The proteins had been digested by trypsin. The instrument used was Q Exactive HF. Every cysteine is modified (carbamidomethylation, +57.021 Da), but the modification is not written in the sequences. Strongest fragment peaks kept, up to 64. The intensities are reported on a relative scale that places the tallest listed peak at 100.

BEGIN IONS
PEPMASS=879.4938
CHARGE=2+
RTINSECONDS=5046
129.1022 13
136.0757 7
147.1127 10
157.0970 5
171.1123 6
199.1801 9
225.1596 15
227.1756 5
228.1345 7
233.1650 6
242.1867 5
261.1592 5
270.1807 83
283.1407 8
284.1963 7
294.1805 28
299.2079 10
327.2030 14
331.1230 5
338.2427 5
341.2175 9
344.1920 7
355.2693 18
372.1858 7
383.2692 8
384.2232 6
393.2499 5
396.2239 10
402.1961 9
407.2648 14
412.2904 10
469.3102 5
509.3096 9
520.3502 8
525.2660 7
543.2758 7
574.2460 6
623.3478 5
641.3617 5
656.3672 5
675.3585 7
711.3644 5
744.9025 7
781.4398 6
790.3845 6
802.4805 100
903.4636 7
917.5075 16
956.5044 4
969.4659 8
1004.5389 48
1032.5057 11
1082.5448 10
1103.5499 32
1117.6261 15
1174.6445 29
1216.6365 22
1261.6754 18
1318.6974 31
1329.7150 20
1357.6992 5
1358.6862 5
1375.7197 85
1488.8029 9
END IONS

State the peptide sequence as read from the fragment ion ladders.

The precursor ion (m/z 879.4938, charge 2+) has a neutral mass of 1756.973 Da.

Start at 19.018 (water plus a proton) and follow the y series from the C-terminus:
y1 147.1127: +128.0949 = K
y2 294.1805: +147.0678 = F
y3 407.2648: +113.0843 = L/I
y4 520.3502: +113.0854 = L/I
y? 802.4805: +282.1303 = a gap (residues unknown)
y? 917.5075: +115.0270 = D
y? 1004.5389: +87.0314 = S
y? 1117.6261: +113.0872 = L/I
y? 1174.6445: +57.0184 = G
y? 1261.6754: +87.0309 = S
y? 1318.6974: +57.0220 = G
y? 1375.7197: +57.0223 = G
y? 1488.8029: +113.0832 = L/I
Last y -> MH+ (whole peptide): 269.18 = a gap that fits L/I + R (order open)

With a proton (1.007) as the starting point, the b ladder from the N-terminus reads:
b? 157.0970: +156.0897 = a gap that fits R, or G + V (order open)
b? 270.1807: +113.0837 = L/I
b? 383.2692: +113.0885 = L/I
b? 641.3617: +258.0925 = possibly E + E
b? 956.5044: +315.1427 = a gap (residues unknown)

Putting the steps together: (156.0897 Da)LLGGSGLSD(282.1303 Da)LLFK. This is not a full sequence. Each L may be isoleucine.

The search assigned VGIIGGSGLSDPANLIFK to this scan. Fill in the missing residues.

156.0897: VG, 156.090 by calculation
282.1303: PAN, 282.133 by calculation
Peptide mass: 1756.972 Da (calculated).

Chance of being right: 0.99
Explained peaks:
- y1, 147.1127
- y2, 294.1805
- y3, 407.2648
- y4, 520.3502
- y7, 802.4805
- y8, 917.5075
- y9, 1004.5389
- y10, 1117.6261
- y11, 1174.6445
- y12, 1261.6754
- y13, 1318.6974
- y14, 1375.7197
- y15, 1488.8029
- y15++, 744.9025
- b2, 157.0970
- b3, 270.1807
- b4, 383.2692
- b8, 641.3617
- b11, 956.5044
- y14-H2O, 1357.6992
- y14-NH3, 1358.6862
- b8-H2O, 623.3478
- a2, 129.1022
- a3, 242.1867
- a4, 355.2693
- int(GI), 171.1123
- int(II-CO), 199.1801
- int(II), 227.1756
- int(NL), 228.1345
- int(IF-CO), 233.1650
- int(IF), 261.1592
- int(PAN), 283.1407
- int(GII), 284.1963
- int(NLI), 341.2175
- int(PANL), 396.2239
- int(PANLI), 509.3096
Apparently also in the isolation window: TGDGVLIAEIDLNLCR (2+), giving b4 331.1230, b6 543.2758, y5 675.3585, y6 790.3845, y8 1032.5057, y9 1103.5499, y10 1216.6365, y11 1329.7150